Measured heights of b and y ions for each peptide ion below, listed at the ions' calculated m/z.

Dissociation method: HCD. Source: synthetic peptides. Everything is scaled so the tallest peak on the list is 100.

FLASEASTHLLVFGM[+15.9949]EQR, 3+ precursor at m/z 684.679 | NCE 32
- MZ:175.119; abundance:25; label:y1
- MZ:261.160; abundance:100; label:b2
- MZ:303.178; abundance:18; label:y2
- MZ:332.197; abundance:6; label:b3
- MZ:392.176; abundance:5; label:y6++
- MZ:579.255; abundance:5; label:y4
- MZ:623.324; abundance:21; label:y10++
- MZ:636.277; abundance:40; label:y5
- MZ:717.364; abundance:7; label:y12++
- MZ:752.882; abundance:20; label:y13++
- MZ:783.345; abundance:56; label:y6
- MZ:817.404; abundance:12; label:y14++
- MZ:860.920; abundance:37; label:y15++
- MZ:882.414; abundance:41; label:y7
- MZ:896.438; abundance:96; label:y16++
- MZ:944.447; abundance:6; label:b9
- MZ:952.980; abundance:13; label:y17++
- MZ:995.498; abundance:43; label:y8
- MZ:1057.531; abundance:9; label:b10
- MZ:1108.582; abundance:25; label:y9
- MZ:1245.641; abundance:10; label:y10

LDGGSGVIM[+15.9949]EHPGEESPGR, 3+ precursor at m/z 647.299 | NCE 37
- MZ:175.119; abundance:8; label:y1
- MZ:229.118; abundance:20; label:b2
- MZ:232.140; abundance:1; label:y2
- MZ:286.140; abundance:4; label:b3
- MZ:329.193; abundance:10; label:y3
- MZ:343.161; abundance:1; label:b4
- MZ:414.696; abundance:4; label:y8++
- MZ:416.225; abundance:15; label:y4
- MZ:483.225; abundance:7; label:y9++
- MZ:545.268; abundance:8; label:y5
- MZ:586.283; abundance:2; label:b7
- MZ:621.264; abundance:11; label:y11++
- MZ:674.310; abundance:2; label:y6
- MZ:677.806; abundance:14; label:y12++
- MZ:727.341; abundance:3; label:y13++
- MZ:731.332; abundance:11; label:y7
- MZ:755.851; abundance:6; label:y14++
- MZ:799.367; abundance:3; label:y15++
- MZ:828.385; abundance:100; label:y8
- MZ:856.389; abundance:6; label:y17++
- MZ:913.902; abundance:4; label:y18++
- MZ:965.444; abundance:18; label:y9
- MZ:1094.486; abundance:10; label:y10
- MZ:1241.521; abundance:4; label:y11
- MZ:1354.606; abundance:3; label:y12

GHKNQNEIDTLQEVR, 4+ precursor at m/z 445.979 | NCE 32
- MZ:175.119; abundance:25; label:y1
- MZ:195.088; abundance:12; label:b2
- MZ:219.116; abundance:1; label:b4++
- MZ:266.148; abundance:3; label:y4++
- MZ:274.187; abundance:36; label:y2
- MZ:283.146; abundance:2; label:b5++
- MZ:323.183; abundance:2; label:b3
- MZ:379.848; abundance:3; label:b10+++
- MZ:403.230; abundance:40; label:y3
- MZ:404.688; abundance:17; label:b7++
- MZ:437.226; abundance:3; label:b4
- MZ:461.230; abundance:13; label:b8++
- MZ:503.243; abundance:2; label:b13+++
- MZ:518.744; abundance:35; label:b9++
- MZ:531.289; abundance:100; label:y4
- MZ:565.284; abundance:3; label:b5
- MZ:569.268; abundance:16; label:b10++
- MZ:625.810; abundance:2; label:b11++
- MZ:644.373; abundance:5; label:y5
- MZ:679.327; abundance:3; label:b6
- MZ:808.370; abundance:9; label:b7
- MZ:921.454; abundance:2; label:b8
- MZ:1036.481; abundance:3; label:b9
- MZ:1137.528; abundance:1; label:b10

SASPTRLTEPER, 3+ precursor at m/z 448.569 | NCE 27
- MZ:159.076; abundance:22; label:b2
- MZ:175.119; abundance:5; label:y1
- MZ:201.111; abundance:2; label:y3++
- MZ:246.108; abundance:5; label:b3
- MZ:401.214; abundance:12; label:y3
- MZ:450.749; abundance:1; label:y7++
- MZ:501.272; abundance:7; label:y8++
- MZ:530.257; abundance:4; label:y4
- MZ:549.799; abundance:62; label:y9++
- MZ:593.315; abundance:100; label:y10++
- MZ:628.833; abundance:9; label:y11++
- MZ:631.305; abundance:2; label:y5

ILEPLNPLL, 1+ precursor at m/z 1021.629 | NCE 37
- MZ:227.175; abundance:100; label:b2
- MZ:245.186; abundance:30; label:y2
- MZ:342.239; abundance:65; label:y3
- MZ:356.218; abundance:25; label:b3
- MZ:453.271; abundance:24; label:b4
- MZ:456.282; abundance:14; label:y4
- MZ:566.355; abundance:7; label:b5
- MZ:666.419; abundance:10; label:y6

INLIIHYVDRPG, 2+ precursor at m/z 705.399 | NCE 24
- MZ:173.092; abundance:19; label:y2
- MZ:228.134; abundance:42; label:b2
- MZ:329.193; abundance:24; label:y3
- MZ:341.218; abundance:66; label:b3
- MZ:444.220; abundance:12; label:y4
- MZ:454.302; abundance:43; label:b4
- MZ:478.751; abundance:19; label:y8++
- MZ:543.289; abundance:21; label:y5
- MZ:567.386; abundance:12; label:b5
- MZ:591.835; abundance:35; label:y10++
- MZ:619.356; abundance:42; label:b10++
- MZ:648.857; abundance:35; label:y11++
- MZ:704.445; abundance:31; label:b6
- MZ:706.352; abundance:59; label:y6
- MZ:843.411; abundance:100; label:y7
- MZ:956.495; abundance:87; label:y8
- MZ:966.577; abundance:10; label:b8
- MZ:1069.579; abundance:26; label:y9
- MZ:1081.604; abundance:17; label:b9

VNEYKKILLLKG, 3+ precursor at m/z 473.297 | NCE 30
- MZ:204.134; abundance:54; label:y2
- MZ:214.119; abundance:25; label:b2
- MZ:317.218; abundance:23; label:y3
- MZ:328.739; abundance:2; label:y6++
- MZ:343.161; abundance:11; label:b3
- MZ:392.786; abundance:3; label:y7++
- MZ:430.302; abundance:20; label:y4
- MZ:438.253; abundance:5; label:b7++
- MZ:456.834; abundance:6; label:y8++
- MZ:538.366; abundance:19; label:y9++
- MZ:543.386; abundance:27; label:y5
- MZ:551.337; abundance:2; label:b9++
- MZ:602.887; abundance:20; label:y10++
- MZ:607.879; abundance:3; label:b10++
- MZ:656.471; abundance:8; label:y6
- MZ:659.908; abundance:100; label:y11++
- MZ:762.414; abundance:5; label:b6
- MZ:784.565; abundance:12; label:y7
- MZ:912.660; abundance:5; label:y8

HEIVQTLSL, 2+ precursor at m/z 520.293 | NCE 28
- MZ:110.071; abundance:6; label:imm H
- MZ:132.102; abundance:24; label:y1
- MZ:219.134; abundance:100; label:y2
- MZ:240.134; abundance:1; label:b4++
- MZ:267.109; abundance:12; label:b2
- MZ:304.164; abundance:13; label:b5++
- MZ:332.218; abundance:3; label:y3
- MZ:354.687; abundance:19; label:b6++
- MZ:380.193; abundance:15; label:b3
- MZ:411.229; abundance:2; label:b7++
- MZ:433.266; abundance:1; label:y4
- MZ:454.745; abundance:21; label:b8++
- MZ:479.261; abundance:29; label:b4
- MZ:561.324; abundance:1; label:y5
- MZ:607.320; abundance:39; label:b5
- MZ:708.367; abundance:67; label:b6
- MZ:821.452; abundance:32; label:b7
- MZ:908.484; abundance:8; label:b8

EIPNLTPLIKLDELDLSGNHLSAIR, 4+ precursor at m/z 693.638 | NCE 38
- MZ:175.119; abundance:77; label:y1
- MZ:243.134; abundance:34; label:b2
- MZ:288.203; abundance:11; label:y2
- MZ:348.711; abundance:31; label:y6++
- MZ:359.240; abundance:15; label:y3
- MZ:405.733; abundance:13; label:y7++
- MZ:446.272; abundance:97; label:y4
- MZ:477.759; abundance:43; label:y9++
- MZ:534.301; abundance:53; label:y10++
- MZ:559.356; abundance:80; label:y5
- MZ:591.815; abundance:26; label:y11++
- MZ:594.323; abundance:18; label:y16+++
- MZ:648.357; abundance:25; label:y12++
- MZ:696.415; abundance:68; label:y6
- MZ:702.064; abundance:58; label:y19+++
- MZ:712.878; abundance:20; label:y13++
- MZ:735.746; abundance:19; label:y20+++
- MZ:770.392; abundance:41; label:y14++
- MZ:810.458; abundance:18; label:y7
- MZ:826.934; abundance:34; label:y15++
- MZ:867.480; abundance:62; label:y8
- MZ:890.981; abundance:100; label:y16++
- MZ:947.523; abundance:46; label:y17++
- MZ:954.512; abundance:94; label:y9
- MZ:1052.592; abundance:38; label:y19++
- MZ:1067.596; abundance:34; label:y10
- MZ:1182.623; abundance:40; label:y11
- MZ:1424.749; abundance:15; label:y13
- MZ:1539.776; abundance:18; label:y14

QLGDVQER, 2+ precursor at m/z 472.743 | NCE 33
- MZ:175.119; abundance:38; label:y1
- MZ:242.150; abundance:16; label:b2
- MZ:304.162; abundance:17; label:y2
- MZ:432.220; abundance:38; label:y3
- MZ:531.289; abundance:46; label:y4
- MZ:703.337; abundance:100; label:y6
- MZ:816.421; abundance:15; label:y7